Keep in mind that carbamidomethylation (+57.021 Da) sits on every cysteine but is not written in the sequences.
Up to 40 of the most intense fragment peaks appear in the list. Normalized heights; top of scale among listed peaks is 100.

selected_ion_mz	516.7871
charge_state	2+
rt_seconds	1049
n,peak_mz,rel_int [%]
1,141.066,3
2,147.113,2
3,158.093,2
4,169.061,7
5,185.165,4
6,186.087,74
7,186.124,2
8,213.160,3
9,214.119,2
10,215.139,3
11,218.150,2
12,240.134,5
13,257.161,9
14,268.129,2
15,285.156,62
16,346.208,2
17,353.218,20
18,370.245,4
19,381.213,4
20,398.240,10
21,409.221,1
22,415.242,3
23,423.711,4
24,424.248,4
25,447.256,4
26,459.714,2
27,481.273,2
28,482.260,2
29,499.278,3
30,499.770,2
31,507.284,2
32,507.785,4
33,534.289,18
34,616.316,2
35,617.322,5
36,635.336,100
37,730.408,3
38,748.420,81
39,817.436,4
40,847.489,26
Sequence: ANVITSTQAK
Confidence: 99%
Calculated mass: 1031.5611 Da; Mass error: -1.4 ppm; Cleavages seen: 9 of 9; Neutral mass: 1031.560 Da; Order not shown by the fragments: none
Matched peaks: 147.11 is y1, 158.09 is a2, 169.06 is b2-NH3, 185.17 is int(VI-CO), 186.09 is b2, 186.12 is int(NV-CO), 213.16 is int(VI), 214.12 is int(NV), 215.14 is int(IT), 218.15 is y2, 257.16 is a3, 268.13 is b3-NH3, 285.16 is b3, 346.21 is y3, 370.25 is a4, 381.21 is b4-NH3, 398.24 is b4, 415.24 is y8-H2O++, 424.25 is y8++, 447.26 is y4, 481.27 is y9++, 482.26 is b5-NH3, 507.79 is precursor-H2O++, 534.29 is y5, 617.32 is y6-H2O, 635.34 is y6, 730.41 is y7-H2O, 748.42 is y7, 847.49 is y8

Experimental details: Conditions of this sample: run type: standard. MS2 fragmentation method: HCD. The peptides are synthetic standards.